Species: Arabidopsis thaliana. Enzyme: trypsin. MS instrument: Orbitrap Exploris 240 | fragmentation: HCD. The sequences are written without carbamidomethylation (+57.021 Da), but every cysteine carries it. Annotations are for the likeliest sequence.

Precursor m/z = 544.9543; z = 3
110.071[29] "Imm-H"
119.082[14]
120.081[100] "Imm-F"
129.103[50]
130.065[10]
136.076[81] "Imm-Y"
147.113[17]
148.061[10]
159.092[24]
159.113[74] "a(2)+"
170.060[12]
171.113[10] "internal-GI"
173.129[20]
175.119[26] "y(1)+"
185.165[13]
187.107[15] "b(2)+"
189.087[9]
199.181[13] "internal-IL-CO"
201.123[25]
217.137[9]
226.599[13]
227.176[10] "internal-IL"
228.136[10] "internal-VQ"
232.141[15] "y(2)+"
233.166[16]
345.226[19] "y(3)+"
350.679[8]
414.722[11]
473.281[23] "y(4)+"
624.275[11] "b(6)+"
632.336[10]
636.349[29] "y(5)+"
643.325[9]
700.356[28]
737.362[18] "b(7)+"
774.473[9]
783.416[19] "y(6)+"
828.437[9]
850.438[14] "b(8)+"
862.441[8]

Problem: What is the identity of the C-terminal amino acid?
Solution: Arginine, R.

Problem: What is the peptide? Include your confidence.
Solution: SVQDHGILFYQIGR
Assignment confidence: high

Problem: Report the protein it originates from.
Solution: Protein Ycf2 (ycf2-A, P56786), residues 1900 to 1913 (other genes whose proteins hold it: 1).

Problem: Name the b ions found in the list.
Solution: b2, b6, b7 and b8.